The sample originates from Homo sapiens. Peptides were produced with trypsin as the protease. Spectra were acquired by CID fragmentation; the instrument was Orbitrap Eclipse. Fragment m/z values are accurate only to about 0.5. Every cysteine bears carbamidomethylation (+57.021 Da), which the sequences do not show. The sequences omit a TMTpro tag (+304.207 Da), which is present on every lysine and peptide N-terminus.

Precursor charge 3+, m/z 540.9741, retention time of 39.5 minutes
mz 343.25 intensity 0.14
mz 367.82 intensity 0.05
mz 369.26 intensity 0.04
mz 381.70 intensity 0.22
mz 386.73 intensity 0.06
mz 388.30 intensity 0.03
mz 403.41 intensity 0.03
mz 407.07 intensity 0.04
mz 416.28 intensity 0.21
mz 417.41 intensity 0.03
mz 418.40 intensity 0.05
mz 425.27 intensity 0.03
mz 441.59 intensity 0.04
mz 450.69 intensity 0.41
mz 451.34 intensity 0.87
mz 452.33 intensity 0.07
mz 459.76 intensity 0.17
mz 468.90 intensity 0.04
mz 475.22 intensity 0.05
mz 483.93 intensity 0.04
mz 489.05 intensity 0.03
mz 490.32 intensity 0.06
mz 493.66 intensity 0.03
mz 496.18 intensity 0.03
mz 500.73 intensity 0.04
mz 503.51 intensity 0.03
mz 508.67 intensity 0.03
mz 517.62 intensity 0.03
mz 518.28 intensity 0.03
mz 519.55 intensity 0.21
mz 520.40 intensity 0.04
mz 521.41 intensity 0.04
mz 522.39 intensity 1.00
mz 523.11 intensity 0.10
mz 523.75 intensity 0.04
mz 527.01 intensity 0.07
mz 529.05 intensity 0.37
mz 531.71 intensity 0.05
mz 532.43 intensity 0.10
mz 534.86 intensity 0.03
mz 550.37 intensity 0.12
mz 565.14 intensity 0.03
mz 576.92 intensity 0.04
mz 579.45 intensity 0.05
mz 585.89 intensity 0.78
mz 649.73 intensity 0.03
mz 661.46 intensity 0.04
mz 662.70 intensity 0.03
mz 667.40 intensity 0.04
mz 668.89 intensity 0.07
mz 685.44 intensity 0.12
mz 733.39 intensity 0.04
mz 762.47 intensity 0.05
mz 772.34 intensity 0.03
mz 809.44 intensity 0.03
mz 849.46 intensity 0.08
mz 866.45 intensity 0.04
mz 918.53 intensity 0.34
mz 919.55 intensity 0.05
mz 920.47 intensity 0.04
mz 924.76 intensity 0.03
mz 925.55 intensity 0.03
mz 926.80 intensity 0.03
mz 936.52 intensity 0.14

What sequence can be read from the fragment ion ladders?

Taking the precursor at m/z 540.9741 with its charge of 3+, we get a neutral mass of 1619.900 Da.

The y-ion series, read from the C-terminus, with a start of 19.018 (water plus a proton):
y1 451.34: +432.32 = K(+304.21)
y2 522.39: +71.05 = A
y3 685.44: +163.05 = Y
Subtracting the last y ion from MH+: 935.47 = residues left unassigned

Start at 1.007 (a proton) and follow the b series from the N-terminus:
b1 418.40: +417.39 = L/I with the terminal +304.21
b3 661.46: +243.06 = a gap that may be D + Q, or E + N, or G + W, or R + S (this step gives no order)
b4 762.47: +101.01 = T
b5 849.46: +86.99 = S
b6 936.52: +87.06 = S
The whole peptide (MH+ - H2O) lies 666.38 above the last b ion, matching residues left unassigned

Reading, N- to C-terminus: L<gap 243.06>TSSYAK (unresolved stretches are given as masses). L = Leu or Ile.

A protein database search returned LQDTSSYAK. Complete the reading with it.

- QD: calculated 243.086, observed 243.06
Whole peptide: calculated 1619.902 Da, measured 1619.900.

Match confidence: 99%
Identified fragments: 343.25: y3^2, 381.70: b4^2, 386.73: y4^2, 416.28: b5-H2O^2, 418.40: b1, 451.34: y1, 452.33: y1 13C, 459.76: b6-H2O^2, 522.39: y2, 550.37: b7^2, 585.89: b8^2, 661.46: b3, 667.40: y3-H2O, 685.44: y3, 762.47: b4, 849.46: b5, 918.53: b6-H2O, 919.55: b6-H2O 13C, 936.52: b6